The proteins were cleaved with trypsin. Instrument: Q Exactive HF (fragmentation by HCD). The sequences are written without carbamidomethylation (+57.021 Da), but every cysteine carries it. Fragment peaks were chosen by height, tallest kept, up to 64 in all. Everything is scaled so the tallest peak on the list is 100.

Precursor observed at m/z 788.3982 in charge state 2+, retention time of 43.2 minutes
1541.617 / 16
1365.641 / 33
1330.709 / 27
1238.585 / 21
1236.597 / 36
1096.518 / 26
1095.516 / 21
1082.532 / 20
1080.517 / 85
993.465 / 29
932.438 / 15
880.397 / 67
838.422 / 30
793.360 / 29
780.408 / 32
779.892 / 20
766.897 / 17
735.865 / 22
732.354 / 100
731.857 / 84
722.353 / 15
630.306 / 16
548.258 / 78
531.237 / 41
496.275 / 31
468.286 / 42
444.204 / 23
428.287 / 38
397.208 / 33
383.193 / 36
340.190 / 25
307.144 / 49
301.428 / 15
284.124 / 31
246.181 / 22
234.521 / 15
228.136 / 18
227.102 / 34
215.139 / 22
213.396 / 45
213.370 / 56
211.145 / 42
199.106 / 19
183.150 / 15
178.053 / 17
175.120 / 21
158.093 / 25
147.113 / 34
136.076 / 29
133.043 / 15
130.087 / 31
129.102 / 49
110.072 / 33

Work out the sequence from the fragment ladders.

The precursor appears at m/z 788.3982 with charge 2+; its neutral mass is 1574.782 Da.

From a start of water plus a proton (19.018), the y ions read from the C-terminal end:
y1 147.113: +128.095 = K
y2 307.144: +160.031 = C(+57.02)
y3 444.204: +137.060 = H
y4 531.237: +87.033 = S
y5 630.306: +99.069 = V
y6 793.360: +163.054 = Y
y7 880.397: +87.037 = S
y8 993.465: +113.068 = L/I
y ion 1236.597: +243.132 = a gap that could be D + K, or R + S
y ion 1365.641: +129.044 = E
Difference between MH+ and the last y ion: 210.15 = a gap that could be L/I + P

For the b series, read from the N-terminus and start from a proton (1.007):
b2 211.145: +210.138 = a gap that could be L/I + P
b3 340.190: +129.045 = E
b4 397.208: +57.018 = G
b5 496.275: +99.067 = V

Given the precursor mass, the b ion at 496.275 and the y ion at 993.465 break bonds that are 87.06 apart: S

That gives {210.138}EGVSLSYVSHCK; these steps do not settle the rest. I and L are not distinguished.

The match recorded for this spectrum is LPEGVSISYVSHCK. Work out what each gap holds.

210.138 Da is LP, whose residues add up to 210.137.
Peptide mass: 1574.776 Da (calculated).

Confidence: high
Labelled peaks: 147.113 [y1] | 307.144 [y2] | 444.204 [y3] | 531.237 [y4] | 630.306 [y5] | 793.360 [y6] | 880.397 [y7] | 993.465 [y8] | 1080.517 [y9] | 1236.597 [y11] | 1365.641 [y12] | 731.857 [y13^2] | 211.145 [b2] | 340.190 [b3] | 397.208 [b4] | 496.275 [b5] | 129.102 [y1-18] | 130.087 [y1-17] | 183.150 [a2] | 779.892 [prec-17^2] | 199.106 [internal PE-28] | 227.102 [internal PE] | 284.124 [internal PEG] | 383.193 [internal PEGV] | 110.072 [immonium H] | 133.043 [immonium C(cam)] | 136.076 [immonium Y] | 732.354 [y13^2 isotope]